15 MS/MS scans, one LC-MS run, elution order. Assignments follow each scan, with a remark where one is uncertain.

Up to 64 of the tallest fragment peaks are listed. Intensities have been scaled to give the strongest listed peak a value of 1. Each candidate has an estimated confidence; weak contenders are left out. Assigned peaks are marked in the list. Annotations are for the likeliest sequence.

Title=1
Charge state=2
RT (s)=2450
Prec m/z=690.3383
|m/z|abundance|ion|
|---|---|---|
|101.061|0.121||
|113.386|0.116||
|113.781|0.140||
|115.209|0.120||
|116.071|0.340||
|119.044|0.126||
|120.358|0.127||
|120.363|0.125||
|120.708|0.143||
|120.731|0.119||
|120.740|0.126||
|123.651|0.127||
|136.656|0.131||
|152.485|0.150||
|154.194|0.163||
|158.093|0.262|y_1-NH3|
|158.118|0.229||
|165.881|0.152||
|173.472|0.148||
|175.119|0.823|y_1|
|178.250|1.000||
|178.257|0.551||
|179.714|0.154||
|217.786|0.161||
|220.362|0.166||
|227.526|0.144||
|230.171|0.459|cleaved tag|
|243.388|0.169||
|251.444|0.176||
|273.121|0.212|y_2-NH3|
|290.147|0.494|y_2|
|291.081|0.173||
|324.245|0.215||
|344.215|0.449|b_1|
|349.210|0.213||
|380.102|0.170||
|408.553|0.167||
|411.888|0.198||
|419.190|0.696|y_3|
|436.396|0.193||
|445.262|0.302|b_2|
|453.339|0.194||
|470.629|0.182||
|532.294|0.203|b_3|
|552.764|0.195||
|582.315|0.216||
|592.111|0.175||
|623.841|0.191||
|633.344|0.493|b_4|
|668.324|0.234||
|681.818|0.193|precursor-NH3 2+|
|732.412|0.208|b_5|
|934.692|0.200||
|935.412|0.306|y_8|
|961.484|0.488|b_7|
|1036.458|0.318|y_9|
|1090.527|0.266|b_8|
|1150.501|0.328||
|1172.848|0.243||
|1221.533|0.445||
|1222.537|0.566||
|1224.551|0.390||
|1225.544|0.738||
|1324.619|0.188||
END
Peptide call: (tmt)-NTSTVNDEDR - 0.99
Precursor mass error: +6.7 ppm | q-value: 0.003 | Measured neutral mass: 1378.662 Da | Cleavage: one end was not made by the enzyme

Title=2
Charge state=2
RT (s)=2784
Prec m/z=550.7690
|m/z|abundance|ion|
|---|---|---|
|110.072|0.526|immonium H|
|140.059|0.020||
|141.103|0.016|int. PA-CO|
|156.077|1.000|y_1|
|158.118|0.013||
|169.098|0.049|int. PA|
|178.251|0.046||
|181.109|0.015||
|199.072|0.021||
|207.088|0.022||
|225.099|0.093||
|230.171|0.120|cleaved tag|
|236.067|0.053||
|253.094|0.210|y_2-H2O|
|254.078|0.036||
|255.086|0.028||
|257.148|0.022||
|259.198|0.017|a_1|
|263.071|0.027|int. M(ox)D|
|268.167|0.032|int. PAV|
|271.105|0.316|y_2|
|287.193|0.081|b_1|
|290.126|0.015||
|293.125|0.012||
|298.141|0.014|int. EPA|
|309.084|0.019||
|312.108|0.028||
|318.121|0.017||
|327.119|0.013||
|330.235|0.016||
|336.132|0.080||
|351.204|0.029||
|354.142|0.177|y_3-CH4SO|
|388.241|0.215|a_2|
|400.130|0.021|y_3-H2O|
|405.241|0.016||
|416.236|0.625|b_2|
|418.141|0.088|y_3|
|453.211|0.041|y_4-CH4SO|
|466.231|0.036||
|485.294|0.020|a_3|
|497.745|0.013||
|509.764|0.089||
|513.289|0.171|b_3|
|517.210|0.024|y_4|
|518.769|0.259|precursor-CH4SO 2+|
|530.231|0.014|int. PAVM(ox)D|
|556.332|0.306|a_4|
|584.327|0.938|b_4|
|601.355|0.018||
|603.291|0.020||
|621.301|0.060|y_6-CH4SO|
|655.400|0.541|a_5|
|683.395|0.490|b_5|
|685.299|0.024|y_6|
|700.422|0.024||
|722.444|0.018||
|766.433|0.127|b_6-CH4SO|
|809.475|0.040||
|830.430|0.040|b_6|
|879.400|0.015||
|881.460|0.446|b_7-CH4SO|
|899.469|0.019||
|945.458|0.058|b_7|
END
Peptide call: (tmt)-GEPAVM(ox)DH - 0.99
Precursor mass error: +5.8 ppm | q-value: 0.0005 | Measured neutral mass: 1099.523 Da | Cleavage: one end was not made by the enzyme

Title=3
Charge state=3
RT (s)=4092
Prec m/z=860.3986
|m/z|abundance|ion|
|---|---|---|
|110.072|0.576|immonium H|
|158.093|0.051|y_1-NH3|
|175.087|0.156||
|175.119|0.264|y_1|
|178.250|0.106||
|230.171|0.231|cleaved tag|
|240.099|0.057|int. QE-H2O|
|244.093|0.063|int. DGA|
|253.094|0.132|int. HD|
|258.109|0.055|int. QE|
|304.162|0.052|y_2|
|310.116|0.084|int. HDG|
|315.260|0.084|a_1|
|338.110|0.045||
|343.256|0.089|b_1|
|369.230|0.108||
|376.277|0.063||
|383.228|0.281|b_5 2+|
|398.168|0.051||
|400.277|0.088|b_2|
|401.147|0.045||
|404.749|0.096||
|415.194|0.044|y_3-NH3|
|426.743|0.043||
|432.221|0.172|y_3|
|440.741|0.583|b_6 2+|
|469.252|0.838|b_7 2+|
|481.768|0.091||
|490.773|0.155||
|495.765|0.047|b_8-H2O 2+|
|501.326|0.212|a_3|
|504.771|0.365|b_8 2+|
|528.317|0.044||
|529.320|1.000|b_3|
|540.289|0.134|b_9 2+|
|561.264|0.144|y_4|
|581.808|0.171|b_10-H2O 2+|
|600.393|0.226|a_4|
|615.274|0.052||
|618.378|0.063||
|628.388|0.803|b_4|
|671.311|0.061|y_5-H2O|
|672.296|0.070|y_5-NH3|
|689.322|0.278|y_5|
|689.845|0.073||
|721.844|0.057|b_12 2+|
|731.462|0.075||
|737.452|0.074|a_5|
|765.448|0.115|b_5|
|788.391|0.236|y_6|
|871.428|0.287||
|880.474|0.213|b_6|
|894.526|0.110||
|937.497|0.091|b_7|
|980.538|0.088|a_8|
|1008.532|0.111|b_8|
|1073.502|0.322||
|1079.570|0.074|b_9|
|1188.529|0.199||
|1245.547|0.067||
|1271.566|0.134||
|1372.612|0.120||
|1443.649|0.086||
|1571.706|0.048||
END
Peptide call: (tmt)-IGEVHDGAATM(ox)DWM(diox)VQEQER - 0.50 or (tmt)-IGEVHDGAATM(ox)DW(diox)MVQEQER - 0.40
Too few site-determining ions to place the modification firmly.
Measured neutral mass: 2578.174 Da

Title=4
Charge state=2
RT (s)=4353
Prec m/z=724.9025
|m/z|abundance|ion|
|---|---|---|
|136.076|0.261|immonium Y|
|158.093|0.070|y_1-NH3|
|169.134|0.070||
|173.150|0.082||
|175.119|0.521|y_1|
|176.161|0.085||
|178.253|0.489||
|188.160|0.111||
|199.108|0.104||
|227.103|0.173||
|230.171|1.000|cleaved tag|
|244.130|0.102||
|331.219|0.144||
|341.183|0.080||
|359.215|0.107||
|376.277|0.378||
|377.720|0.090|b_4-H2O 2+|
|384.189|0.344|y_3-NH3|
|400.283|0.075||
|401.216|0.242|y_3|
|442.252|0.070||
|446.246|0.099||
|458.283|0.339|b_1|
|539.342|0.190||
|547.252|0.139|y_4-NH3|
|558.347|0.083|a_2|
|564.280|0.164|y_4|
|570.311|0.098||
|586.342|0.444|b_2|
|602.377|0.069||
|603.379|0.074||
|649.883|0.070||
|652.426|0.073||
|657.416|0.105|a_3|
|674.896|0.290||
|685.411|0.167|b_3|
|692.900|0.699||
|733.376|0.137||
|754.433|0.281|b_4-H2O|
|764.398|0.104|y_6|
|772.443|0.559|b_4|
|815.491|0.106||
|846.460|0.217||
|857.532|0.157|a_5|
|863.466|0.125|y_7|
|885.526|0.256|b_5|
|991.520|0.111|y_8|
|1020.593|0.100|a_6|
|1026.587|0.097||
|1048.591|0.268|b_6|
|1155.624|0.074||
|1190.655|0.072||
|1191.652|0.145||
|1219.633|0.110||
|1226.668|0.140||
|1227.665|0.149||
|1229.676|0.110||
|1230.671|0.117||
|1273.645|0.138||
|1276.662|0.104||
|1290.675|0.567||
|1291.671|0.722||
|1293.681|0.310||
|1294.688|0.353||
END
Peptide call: (tmt)-K(succ)QVSIYPER - 0.90
Precursor mass error: +2.1 ppm | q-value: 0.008 | Measured neutral mass: 1447.790 Da

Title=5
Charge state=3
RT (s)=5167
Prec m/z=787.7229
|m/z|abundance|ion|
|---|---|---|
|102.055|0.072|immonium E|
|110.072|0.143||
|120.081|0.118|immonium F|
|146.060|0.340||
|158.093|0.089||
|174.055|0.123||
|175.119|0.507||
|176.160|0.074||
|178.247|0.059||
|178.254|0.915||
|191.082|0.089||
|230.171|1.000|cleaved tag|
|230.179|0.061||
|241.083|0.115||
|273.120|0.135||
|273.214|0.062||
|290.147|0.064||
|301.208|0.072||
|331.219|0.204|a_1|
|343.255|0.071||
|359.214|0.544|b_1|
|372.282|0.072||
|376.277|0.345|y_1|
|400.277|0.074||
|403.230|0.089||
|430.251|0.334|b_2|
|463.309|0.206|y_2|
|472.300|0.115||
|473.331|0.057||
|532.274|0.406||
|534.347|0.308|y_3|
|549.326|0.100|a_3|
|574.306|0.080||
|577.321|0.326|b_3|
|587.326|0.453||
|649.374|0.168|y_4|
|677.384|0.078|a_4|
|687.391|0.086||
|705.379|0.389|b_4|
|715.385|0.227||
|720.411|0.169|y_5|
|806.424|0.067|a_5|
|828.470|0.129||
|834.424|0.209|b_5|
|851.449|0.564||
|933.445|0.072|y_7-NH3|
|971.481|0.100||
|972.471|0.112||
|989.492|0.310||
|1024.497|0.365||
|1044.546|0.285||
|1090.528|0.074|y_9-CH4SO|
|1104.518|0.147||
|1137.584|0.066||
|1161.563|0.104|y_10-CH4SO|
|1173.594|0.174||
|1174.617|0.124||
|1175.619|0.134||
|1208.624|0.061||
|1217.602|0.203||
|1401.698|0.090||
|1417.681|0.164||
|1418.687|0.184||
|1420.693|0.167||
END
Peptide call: (tmt)-EAFQEWIAGM(ox)DDADASK(tmt) via the M+3 peak - 0.75 or (tmt)-EAFQEW(ox)IAGMDDADASK(tmt) via the M+3 peak - 0.20
Too few site-determining ions to place the modification firmly.
Measured neutral mass: 2360.147 Da (M+3 peak)

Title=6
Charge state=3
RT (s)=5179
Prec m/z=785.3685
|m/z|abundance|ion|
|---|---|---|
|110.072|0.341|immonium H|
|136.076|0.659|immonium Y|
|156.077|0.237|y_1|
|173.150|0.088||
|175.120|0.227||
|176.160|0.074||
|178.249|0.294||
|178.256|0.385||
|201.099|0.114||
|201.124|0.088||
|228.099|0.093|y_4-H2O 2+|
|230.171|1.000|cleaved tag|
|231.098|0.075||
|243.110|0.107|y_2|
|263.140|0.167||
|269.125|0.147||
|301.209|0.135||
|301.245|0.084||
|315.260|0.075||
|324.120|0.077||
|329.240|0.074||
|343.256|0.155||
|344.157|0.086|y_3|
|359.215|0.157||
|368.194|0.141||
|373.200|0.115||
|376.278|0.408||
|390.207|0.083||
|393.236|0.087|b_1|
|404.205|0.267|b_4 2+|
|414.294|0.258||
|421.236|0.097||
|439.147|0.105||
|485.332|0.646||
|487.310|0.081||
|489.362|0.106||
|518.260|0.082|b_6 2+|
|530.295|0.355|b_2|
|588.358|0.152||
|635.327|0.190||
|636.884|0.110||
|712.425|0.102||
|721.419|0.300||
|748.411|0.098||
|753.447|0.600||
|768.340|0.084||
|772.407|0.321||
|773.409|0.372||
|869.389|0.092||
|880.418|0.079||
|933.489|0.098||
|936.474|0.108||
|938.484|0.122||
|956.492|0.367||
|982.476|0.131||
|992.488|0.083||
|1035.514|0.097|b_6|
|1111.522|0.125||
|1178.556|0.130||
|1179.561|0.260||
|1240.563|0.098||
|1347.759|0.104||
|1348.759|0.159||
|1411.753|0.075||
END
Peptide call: (tmt)-YHYNIDVGDM(ox)DILSETSH - 0.75
Measured neutral mass: 2353.084 Da

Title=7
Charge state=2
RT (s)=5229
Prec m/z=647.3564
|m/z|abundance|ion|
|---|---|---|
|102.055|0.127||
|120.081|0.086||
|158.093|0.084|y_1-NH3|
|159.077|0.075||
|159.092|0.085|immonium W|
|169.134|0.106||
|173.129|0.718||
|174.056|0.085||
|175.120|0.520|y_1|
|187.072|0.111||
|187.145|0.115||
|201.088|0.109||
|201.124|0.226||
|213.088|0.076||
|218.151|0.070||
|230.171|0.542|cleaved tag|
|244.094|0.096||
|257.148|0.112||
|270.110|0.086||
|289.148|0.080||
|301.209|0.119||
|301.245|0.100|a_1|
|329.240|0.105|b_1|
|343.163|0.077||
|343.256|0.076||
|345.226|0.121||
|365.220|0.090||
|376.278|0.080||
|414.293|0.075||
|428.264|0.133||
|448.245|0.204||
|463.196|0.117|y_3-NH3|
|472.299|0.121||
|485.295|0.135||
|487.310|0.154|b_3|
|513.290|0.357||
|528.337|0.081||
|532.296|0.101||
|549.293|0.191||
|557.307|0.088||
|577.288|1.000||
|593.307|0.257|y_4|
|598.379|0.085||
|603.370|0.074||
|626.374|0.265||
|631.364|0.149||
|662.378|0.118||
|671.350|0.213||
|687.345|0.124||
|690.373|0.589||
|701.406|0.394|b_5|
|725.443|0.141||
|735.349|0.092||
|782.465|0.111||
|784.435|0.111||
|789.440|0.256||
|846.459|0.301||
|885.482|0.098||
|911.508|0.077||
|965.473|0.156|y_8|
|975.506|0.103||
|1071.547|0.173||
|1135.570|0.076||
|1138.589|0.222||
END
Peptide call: (tmt)-VSAVDIW(kyn)DR - 0.90
Precursor mass error: +4.2 ppm | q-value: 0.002 | Measured neutral mass: 1292.698 Da

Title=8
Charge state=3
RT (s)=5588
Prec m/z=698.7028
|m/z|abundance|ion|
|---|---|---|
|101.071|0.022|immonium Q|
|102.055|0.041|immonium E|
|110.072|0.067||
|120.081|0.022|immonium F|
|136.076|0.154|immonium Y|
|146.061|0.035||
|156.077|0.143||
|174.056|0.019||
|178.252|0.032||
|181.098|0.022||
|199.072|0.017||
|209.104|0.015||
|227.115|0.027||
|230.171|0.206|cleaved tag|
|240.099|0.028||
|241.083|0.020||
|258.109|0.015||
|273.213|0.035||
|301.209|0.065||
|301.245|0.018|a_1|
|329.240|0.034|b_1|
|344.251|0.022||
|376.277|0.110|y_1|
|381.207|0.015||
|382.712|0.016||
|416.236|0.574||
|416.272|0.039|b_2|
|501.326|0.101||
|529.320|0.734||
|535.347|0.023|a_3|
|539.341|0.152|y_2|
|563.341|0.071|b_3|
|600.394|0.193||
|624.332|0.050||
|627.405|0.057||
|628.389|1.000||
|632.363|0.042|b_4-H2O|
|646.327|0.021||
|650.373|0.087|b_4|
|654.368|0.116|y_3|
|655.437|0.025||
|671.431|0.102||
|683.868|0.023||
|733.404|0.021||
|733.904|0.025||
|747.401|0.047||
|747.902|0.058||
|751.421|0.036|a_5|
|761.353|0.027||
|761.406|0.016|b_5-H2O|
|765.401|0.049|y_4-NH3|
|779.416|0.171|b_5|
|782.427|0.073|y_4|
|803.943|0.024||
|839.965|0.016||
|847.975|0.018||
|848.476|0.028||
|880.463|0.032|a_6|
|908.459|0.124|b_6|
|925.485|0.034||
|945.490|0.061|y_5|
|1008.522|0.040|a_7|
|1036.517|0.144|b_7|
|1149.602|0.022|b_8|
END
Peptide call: (tmt)-VSFSEEQLYQN(deam)YK(tmt) - 0.99
Precursor mass error: +6.8 ppm | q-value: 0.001 | Measured neutral mass: 2093.087 Da

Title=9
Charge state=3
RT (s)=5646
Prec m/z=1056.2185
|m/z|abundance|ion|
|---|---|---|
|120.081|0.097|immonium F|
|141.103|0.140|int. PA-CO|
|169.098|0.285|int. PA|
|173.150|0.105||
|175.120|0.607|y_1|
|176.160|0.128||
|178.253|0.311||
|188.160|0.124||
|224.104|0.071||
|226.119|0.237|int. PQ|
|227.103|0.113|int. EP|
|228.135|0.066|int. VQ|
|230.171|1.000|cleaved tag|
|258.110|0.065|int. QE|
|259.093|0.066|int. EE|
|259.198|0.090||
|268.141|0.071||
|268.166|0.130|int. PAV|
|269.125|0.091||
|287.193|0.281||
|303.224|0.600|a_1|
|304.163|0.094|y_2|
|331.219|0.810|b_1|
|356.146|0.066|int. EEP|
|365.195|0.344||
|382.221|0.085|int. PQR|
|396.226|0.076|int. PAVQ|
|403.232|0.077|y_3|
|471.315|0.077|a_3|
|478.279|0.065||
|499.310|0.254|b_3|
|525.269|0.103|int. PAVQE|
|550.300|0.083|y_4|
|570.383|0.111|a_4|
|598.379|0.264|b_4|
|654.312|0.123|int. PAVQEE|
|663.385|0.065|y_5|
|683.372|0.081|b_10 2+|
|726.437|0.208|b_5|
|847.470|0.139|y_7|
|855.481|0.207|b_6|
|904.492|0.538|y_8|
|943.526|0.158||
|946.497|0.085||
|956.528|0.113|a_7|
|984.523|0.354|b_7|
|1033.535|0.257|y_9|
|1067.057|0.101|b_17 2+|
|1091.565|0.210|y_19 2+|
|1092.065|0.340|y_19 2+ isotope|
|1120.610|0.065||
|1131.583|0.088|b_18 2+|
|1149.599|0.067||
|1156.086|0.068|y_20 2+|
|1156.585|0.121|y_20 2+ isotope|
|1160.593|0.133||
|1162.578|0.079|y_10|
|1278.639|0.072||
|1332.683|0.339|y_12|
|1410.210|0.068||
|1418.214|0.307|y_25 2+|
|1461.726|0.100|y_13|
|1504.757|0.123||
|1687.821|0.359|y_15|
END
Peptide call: (tmt)-TPAVQEEPQRIPEEGLEEGPSLFVER via the M+1 peak - 0.99
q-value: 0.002 | Measured neutral mass: 3165.634 Da (M+1 peak)

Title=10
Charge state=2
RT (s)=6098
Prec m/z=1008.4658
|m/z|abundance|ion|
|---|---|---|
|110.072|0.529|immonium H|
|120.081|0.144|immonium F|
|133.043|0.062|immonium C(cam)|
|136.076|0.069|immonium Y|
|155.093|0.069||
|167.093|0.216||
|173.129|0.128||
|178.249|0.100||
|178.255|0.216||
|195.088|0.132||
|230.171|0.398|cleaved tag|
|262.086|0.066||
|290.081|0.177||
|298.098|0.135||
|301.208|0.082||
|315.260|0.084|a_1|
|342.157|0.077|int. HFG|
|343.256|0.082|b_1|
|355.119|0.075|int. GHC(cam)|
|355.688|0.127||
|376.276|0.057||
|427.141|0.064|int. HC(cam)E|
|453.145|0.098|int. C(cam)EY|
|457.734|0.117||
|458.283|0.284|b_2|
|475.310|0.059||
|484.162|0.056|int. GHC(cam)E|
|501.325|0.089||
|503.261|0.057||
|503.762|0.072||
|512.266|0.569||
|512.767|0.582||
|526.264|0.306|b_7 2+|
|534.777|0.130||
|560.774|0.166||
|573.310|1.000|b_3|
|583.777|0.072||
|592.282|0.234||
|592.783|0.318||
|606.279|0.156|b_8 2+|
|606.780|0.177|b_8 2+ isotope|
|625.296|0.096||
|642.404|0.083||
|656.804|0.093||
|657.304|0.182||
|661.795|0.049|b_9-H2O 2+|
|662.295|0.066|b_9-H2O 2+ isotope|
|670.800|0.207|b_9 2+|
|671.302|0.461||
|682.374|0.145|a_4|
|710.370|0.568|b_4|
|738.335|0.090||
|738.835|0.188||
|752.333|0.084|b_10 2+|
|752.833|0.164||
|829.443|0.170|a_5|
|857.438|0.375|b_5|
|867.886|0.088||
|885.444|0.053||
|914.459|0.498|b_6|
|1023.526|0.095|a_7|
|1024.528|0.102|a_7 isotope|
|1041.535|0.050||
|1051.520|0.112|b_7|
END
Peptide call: (tmt)-IDDHFGHC(cam)EYFTVF - 0.99
Precursor mass error: +4.2 ppm | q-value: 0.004 | Measured neutral mass: 2014.917 Da | Cleavage: one end was not made by the enzyme

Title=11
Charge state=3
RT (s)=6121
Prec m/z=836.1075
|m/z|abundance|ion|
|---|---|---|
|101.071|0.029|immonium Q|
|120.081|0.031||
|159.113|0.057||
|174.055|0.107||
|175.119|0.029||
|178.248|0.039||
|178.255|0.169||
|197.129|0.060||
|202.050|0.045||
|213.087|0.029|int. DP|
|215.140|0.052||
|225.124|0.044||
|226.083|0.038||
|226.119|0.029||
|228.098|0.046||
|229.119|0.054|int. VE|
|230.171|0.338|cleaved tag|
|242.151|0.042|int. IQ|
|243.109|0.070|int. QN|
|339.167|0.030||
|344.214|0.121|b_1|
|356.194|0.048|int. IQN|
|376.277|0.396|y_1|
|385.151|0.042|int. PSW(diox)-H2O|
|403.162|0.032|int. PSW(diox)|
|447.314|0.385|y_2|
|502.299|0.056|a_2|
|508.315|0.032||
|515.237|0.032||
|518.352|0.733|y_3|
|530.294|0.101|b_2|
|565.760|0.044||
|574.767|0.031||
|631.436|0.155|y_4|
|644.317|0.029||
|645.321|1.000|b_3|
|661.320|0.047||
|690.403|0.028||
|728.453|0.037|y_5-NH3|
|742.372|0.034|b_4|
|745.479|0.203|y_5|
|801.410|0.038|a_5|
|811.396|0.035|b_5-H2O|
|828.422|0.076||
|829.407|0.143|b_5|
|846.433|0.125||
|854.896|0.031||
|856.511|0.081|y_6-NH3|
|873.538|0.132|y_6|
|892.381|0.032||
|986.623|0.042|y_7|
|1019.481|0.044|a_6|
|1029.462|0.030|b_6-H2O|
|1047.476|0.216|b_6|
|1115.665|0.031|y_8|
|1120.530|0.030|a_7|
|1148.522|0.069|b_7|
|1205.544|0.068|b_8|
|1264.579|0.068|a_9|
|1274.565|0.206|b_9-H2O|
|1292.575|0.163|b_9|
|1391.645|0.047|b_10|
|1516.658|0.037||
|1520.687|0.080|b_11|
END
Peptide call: (tmt)-NWDPSW(diox)TGSVEIQNIAAK(tmt) - 0.90
Precursor mass error: +4.0 ppm | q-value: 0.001 | Measured neutral mass: 2505.301 Da

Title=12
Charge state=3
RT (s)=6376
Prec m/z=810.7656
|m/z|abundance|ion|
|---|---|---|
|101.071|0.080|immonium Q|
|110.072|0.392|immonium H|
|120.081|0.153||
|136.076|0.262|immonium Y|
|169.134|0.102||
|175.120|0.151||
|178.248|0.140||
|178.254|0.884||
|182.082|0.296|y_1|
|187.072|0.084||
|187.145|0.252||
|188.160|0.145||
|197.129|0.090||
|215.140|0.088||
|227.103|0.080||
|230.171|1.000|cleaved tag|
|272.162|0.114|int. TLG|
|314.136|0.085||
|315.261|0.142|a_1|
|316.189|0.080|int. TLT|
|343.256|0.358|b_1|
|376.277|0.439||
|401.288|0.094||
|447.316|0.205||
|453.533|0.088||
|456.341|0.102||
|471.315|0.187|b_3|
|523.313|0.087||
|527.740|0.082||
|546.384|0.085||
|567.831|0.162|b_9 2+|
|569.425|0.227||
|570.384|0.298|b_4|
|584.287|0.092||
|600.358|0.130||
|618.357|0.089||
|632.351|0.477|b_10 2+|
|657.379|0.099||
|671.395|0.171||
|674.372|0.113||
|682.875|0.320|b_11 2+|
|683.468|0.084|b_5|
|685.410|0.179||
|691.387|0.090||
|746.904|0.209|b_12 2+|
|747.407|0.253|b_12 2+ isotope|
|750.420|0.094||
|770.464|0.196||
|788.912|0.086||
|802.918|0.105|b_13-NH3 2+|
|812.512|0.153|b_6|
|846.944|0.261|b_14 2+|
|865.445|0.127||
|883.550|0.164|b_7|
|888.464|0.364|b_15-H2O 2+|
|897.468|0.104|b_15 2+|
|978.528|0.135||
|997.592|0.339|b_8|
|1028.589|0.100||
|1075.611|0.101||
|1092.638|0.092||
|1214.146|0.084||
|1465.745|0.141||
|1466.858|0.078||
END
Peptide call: (tmt)-IAGVLEANHETQEATLTLGAY - 0.99
Precursor mass error: +4.5 ppm | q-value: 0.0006 | Measured neutral mass: 2429.275 Da | Cleavage: one end was not made by the enzyme

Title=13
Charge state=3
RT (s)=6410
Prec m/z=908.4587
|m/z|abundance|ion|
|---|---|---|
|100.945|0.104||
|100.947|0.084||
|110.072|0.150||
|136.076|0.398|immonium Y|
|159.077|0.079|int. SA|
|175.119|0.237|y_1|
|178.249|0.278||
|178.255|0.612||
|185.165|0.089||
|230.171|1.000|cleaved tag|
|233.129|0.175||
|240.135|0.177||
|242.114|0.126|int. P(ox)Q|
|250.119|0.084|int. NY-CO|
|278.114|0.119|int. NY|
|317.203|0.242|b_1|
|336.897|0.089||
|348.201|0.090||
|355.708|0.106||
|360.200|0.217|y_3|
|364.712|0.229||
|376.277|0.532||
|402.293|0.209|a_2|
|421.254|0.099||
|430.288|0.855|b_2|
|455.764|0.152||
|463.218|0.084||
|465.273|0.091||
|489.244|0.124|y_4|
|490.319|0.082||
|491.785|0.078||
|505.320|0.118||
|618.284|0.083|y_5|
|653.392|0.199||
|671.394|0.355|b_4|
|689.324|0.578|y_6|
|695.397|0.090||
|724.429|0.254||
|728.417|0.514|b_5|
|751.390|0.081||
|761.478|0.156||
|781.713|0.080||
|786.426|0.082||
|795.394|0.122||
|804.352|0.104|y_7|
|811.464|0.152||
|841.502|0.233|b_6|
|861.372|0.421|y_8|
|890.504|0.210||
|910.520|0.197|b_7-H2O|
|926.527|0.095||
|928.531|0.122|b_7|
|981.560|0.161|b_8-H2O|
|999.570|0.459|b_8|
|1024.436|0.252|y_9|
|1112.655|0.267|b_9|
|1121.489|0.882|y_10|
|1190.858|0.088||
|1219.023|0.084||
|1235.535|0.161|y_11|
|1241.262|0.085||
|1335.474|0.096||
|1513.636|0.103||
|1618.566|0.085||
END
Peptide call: (tmt)-SIP(ox)QGISALVNYNPYGDAEENAR - 0.75
Measured neutral mass: 2722.354 Da

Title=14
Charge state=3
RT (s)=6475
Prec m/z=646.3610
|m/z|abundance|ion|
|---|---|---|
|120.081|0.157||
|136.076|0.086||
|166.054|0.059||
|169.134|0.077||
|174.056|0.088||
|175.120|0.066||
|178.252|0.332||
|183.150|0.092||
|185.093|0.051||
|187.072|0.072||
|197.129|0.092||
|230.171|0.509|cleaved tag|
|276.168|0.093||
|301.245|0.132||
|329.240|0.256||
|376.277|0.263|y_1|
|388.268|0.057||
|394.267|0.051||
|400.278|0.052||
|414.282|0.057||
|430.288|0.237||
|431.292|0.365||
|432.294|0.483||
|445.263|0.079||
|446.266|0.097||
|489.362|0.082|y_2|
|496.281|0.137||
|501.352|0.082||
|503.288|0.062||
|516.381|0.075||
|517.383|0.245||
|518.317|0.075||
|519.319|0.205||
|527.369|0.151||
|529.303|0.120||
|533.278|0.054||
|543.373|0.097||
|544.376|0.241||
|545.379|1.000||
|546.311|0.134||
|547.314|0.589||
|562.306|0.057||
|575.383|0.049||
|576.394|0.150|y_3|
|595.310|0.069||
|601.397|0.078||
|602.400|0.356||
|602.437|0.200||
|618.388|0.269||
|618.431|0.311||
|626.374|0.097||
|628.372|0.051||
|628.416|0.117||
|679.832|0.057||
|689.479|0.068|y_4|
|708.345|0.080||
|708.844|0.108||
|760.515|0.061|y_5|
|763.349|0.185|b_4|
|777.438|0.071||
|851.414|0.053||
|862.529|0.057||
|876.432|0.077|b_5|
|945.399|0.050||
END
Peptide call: (tmt)-EDAW(diox)LATEALSLK(tmt) - 0.35
Measured neutral mass: 1936.061 Da

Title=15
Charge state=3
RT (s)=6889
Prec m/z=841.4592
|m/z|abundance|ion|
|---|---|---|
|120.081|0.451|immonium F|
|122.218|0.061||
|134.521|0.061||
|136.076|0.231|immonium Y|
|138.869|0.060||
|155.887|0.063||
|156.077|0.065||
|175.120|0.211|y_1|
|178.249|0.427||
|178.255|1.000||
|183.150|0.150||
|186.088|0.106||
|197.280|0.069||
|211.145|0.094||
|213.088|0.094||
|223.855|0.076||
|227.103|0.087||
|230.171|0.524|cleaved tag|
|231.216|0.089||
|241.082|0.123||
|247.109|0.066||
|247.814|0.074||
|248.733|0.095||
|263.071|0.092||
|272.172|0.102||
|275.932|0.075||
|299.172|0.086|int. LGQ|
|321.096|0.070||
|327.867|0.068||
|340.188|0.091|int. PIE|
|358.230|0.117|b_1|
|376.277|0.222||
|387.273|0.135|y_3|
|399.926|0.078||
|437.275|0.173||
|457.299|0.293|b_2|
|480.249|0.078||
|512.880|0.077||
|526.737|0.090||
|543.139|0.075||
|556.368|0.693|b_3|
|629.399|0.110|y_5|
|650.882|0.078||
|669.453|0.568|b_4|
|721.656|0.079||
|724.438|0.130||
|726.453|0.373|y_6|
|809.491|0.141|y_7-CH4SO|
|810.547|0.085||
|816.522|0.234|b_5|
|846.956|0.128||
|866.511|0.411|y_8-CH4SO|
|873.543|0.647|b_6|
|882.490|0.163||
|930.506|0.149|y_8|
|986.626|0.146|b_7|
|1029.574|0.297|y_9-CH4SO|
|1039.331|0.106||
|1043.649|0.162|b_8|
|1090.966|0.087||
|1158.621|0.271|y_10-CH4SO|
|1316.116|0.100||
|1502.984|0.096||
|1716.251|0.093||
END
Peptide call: (tmt)-QVVIFGLGQEEYGM(ox)PIEIVR - 0.99
Precursor mass error: +4.1 ppm | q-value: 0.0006 | Measured neutral mass: 2521.356 Da | Cleavage: one end was not made by the enzyme

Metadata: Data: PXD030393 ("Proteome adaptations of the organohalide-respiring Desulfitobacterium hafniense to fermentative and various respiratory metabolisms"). Material from Desulfitobacterium hafniense DCB-2 was analysed. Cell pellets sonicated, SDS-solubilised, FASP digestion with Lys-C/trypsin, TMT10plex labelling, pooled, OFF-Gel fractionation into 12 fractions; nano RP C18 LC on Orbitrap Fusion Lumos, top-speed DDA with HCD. Conditions of this sample: strain: DCB-2; material: cells; extract: OFF-Gel peptide fraction; fraction: 01. Proteins were cut into peptides with trypsin. Fragmentation: HCD; instrument: Orbitrap Fusion Lumos.